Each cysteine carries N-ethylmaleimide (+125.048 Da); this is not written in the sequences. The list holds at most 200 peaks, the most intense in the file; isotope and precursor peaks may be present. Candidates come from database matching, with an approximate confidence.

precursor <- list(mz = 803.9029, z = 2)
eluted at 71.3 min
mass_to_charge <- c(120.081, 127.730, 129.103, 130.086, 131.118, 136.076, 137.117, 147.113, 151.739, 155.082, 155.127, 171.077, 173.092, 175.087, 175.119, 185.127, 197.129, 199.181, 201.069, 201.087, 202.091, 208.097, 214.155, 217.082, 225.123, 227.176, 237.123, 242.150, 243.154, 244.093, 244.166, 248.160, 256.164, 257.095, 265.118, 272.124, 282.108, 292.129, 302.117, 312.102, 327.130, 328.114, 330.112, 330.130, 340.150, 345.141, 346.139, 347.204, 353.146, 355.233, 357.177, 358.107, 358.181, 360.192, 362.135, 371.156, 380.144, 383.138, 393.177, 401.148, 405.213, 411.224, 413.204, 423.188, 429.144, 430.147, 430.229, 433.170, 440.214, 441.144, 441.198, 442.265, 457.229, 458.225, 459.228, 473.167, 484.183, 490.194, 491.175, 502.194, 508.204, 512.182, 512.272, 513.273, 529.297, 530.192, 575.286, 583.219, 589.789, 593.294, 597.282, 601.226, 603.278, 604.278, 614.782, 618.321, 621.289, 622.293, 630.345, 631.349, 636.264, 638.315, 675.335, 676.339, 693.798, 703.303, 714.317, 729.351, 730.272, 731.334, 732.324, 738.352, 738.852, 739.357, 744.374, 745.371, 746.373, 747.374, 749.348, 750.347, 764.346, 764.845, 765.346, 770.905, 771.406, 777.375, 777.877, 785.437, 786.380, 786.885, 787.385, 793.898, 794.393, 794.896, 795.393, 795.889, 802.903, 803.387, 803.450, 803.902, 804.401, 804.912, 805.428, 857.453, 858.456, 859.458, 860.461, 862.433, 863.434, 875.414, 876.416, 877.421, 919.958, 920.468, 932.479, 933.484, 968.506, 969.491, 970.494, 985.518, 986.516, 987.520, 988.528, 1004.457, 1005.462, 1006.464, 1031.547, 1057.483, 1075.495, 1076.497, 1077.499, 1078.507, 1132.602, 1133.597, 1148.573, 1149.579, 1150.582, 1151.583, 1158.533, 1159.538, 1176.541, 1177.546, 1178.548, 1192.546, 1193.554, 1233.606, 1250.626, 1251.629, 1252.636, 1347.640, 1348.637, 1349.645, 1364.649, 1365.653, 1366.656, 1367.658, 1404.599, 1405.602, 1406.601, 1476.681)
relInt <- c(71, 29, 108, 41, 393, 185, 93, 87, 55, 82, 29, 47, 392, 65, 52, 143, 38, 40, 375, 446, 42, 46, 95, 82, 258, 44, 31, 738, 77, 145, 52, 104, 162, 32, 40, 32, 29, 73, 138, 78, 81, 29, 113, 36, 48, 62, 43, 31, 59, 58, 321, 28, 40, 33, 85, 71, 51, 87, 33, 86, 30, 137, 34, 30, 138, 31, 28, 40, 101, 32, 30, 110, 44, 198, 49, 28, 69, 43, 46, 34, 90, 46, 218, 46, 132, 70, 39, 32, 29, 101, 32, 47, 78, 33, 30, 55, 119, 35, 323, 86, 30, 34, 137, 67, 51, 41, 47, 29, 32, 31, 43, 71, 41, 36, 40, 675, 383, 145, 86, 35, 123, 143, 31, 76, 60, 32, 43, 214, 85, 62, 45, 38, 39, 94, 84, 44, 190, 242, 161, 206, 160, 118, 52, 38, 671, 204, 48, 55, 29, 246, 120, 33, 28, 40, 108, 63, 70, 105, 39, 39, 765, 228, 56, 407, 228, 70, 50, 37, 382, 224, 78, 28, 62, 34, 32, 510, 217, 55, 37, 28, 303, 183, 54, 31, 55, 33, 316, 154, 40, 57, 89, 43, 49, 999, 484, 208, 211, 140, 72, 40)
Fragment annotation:
m/z 185.13: y1 +R[Label:13C(6)15N(4)]
m/z 256.16: y2 +A
m/z 355.23: y3 +V
m/z 442.27: y4 +S
m/z 529.30: y5 +S
m/z 630.35: y6 +T
m/z 745.37: y7 +D
m/z 858.46: y8 +L
m/z 986.52: y9 +Q
m/z 1149.58: y10 +Y
m/z 1250.63: y11 +T
m/z 1365.65: y12 +D
m/z 242.15: b2 +LQ
m/z 357.18: b3 +D
m/z 458.23: b4 +T
m/z 621.29: b5 +Y
m/z 749.35: b6 +Q
m/z 862.43: b7 +L
m/z 512.27: y5-NH3
m/z 968.51: y9-H2O
m/z 969.49: y9-NH3
m/z 1233.61: y11-NH3
m/z 1347.64: y12-H2O
m/z 1348.64: y12-NH3
m/z 1476.68: y13-NH3
m/z 738.35: y13-H2O^2+
m/z 225.12: b2-NH3
m/z 340.15: b3-NH3
m/z 440.21: b4-H2O
m/z 441.20: b4-NH3
m/z 603.28: b5-H2O
m/z 731.33: b6-H2O
m/z 732.32: b6-NH3
m/z 214.16: a2
m/z 430.23: a4
m/z 593.29: a5
m/z 794.90: prec-H2O^2+
m/z 803.90: prec^2+
m/z 217.08: DT internal
m/z 237.12: TY-CO internal
m/z 244.09: QD internal
m/z 265.12: TY internal
m/z 292.13: YQ internal
m/z 327.13: QDT-H2O internal
m/z 345.14: QDT internal
m/z 362.14: DTY-H2O internal
m/z 380.14: DTY internal
m/z 393.18: TYQ internal
m/z 405.21: YQL internal
m/z 508.20: QDTY internal
m/z 136.08: imm. Y
m/z 243.15: b2 iso1
m/z 358.18: b3 iso1
m/z 459.23: b4 iso1
m/z 513.27: y5-NH3 iso1
m/z 604.28: b5-H2O iso1
m/z 622.29: b5 iso1
m/z 631.35: y6 iso1
m/z 738.85: y13-H2O^2+ iso1
m/z 739.36: y13-H2O^2+ iso2
m/z 746.37: y7 iso1
m/z 747.37: y7 iso2
m/z 750.35: b6 iso1
m/z 795.39: prec-H2O^2+ iso1
m/z 795.89: prec-H2O^2+ iso2
m/z 804.40: prec^2+ iso1
m/z 859.46: y8 iso1
m/z 860.46: y8 iso2
m/z 863.43: b7 iso1
m/z 970.49: y9-NH3 iso1
m/z 987.52: y9 iso1
m/z 988.53: y9 iso2
m/z 1150.58: y10 iso1
m/z 1151.58: y10 iso2
m/z 1251.63: y11 iso1
m/z 1252.64: y11 iso2
m/z 1349.65: y12-NH3 iso1
m/z 1366.66: y12 iso1
m/z 1367.66: y12 iso2
Sequence: LQDTYQLDTSSVAR[Label:13C(6)15N(4)] (near certain, 99%)
Mods: a heavy SILAC label on R14
Explained intensity: 54%
Backbone bonds with an ion: 12 of 13
Source protein: procollagen-proline 4-dioxygenase (PH4alphaEFB, Q9VA69)
Location: 143-156
Observed mass: 1605.791 Da
Residues whose order the peaks leave open: L1-Q2

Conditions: Taxonomy: Drosophila melanogaster. Sample details: strain: S2R+; material: cells; silac mix: Hakai knockdown (heavy) vs lacZ control knockdown (light), forward. Enzyme: trypsin. Spectra were acquired by HCD fragmentation; the instrument was Q Exactive Plus.